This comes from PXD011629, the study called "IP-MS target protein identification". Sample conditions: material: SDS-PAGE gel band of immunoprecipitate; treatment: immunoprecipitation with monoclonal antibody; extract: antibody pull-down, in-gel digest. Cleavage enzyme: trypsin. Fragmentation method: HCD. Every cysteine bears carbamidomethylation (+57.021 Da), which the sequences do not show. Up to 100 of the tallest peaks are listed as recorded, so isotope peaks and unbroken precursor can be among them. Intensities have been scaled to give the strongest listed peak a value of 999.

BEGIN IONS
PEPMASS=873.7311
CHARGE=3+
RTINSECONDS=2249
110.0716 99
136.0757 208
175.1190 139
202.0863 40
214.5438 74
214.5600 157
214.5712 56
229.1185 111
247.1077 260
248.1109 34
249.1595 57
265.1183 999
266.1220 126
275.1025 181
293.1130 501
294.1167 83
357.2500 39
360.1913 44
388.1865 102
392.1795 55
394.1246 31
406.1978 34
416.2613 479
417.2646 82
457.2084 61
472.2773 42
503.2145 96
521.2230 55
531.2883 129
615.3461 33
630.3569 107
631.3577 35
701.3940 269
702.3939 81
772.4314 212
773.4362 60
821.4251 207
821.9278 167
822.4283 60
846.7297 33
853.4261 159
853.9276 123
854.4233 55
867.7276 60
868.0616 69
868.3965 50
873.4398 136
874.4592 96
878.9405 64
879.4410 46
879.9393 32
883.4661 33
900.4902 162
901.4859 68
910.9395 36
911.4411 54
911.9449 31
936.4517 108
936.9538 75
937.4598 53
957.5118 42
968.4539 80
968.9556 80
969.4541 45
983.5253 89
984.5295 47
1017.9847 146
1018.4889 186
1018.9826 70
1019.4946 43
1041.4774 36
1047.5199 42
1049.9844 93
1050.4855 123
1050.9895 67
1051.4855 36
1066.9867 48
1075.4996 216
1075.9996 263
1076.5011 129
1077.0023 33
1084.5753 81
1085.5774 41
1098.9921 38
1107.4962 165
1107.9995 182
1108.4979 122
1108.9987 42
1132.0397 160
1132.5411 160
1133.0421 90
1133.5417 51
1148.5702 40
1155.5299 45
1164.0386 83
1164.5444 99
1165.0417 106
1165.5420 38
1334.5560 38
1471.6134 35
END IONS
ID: EYLDYDDTRYHTM(ox)QAAVDAVAR
Probability: 0.99
Formula: C112H167N31O40S | Calculated mass: 2618.1707 Da | Precursor error: +0.3 ppm | Cleavages seen: 16 of 21 | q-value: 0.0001 | Observed mass: 2618.171 Da
Marked peaks: [(110.07, "imm H"), (136.08, "imm Y"), (175.12, "y1"), (229.12, "int. LD"), (265.12, "a2"), (266.12, "a2 13C"), (275.10, "b2-H2O"), (293.11, "b2"), (294.12, "b2 13C"), (388.19, "b3-H2O"), (392.18, "int. YLD"), (394.12, "int. DYD"), (406.20, "b3"), (416.26, "y4"), (417.26, "y4 13C"), (503.21, "b4-H2O"), (521.22, "b4"), (531.29, "y5"), (630.36, "y6"), (631.36, "y6 13C"), (701.39, "y7"), (702.39, "y7 13C"), (772.43, "y8"), (773.44, "y8 13C"), (821.43, "y15-CH4SO++"), (821.93, "y15-CH4SO++ 13C"), (822.43, "y15-CH4SO++ 13C2"), (853.43, "y15++"), (853.93, "y15++ 13C"), (854.42, "y15++ 13C2"), (867.73, "parent-H2O+++"), (868.06, "parent-H2O+++ 13C"), (868.40, "parent-H2O+++ 13C2"), (878.94, "y16-CH4SO++"), (879.44, "y16-CH4SO++ 13C"), (879.94, "y16-CH4SO++ 13C2"), (883.47, "y9-NH3"), (900.49, "y9"), (901.49, "y9 13C"), (910.94, "y16++"), (911.44, "y16++ 13C"), (911.94, "y16++ 13C2"), (936.45, "y17-CH4SO++"), (936.95, "y17-CH4SO++ 13C"), (937.46, "y17-CH4SO++ 13C2"), (968.45, "y17++"), (968.96, "y17++ 13C"), (969.45, "y17++ 13C2"), (983.53, "y10-CH4SO"), (984.53, "y10-CH4SO 13C"), (1017.98, "y18-CH4SO++"), (1018.49, "y18-CH4SO++ 13C"), (1018.98, "y18-CH4SO++ 13C2"), (1041.48, "y18-NH3++"), (1047.52, "y10"), (1049.98, "y18++"), (1050.49, "y18++ 13C"), (1050.99, "y18++ 13C2"), (1051.49, "y18++ 13C3"), (1075.50, "y19-CH4SO++"), (1076.00, "y19-CH4SO++ 13C"), (1076.50, "y19-CH4SO++ 13C2"), (1077.00, "y19-CH4SO++ 13C3"), (1084.58, "y11-CH4SO"), (1085.58, "y11-CH4SO 13C"), (1098.99, "y19-NH3++"), (1107.50, "y19++"), (1108.00, "y19++ 13C"), (1108.50, "y19++ 13C2"), (1109.00, "y19++ 13C3"), (1132.04, "y20-CH4SO++"), (1132.54, "y20-CH4SO++ 13C"), (1133.04, "y20-CH4SO++ 13C2"), (1133.54, "y20-CH4SO++ 13C3"), (1148.57, "y11"), (1155.53, "y20-NH3++"), (1164.04, "y20++"), (1164.54, "y20++ 13C"), (1165.04, "y20++ 13C2"), (1165.54, "y20++ 13C3"), (1334.56, "b10"), (1471.61, "b11")]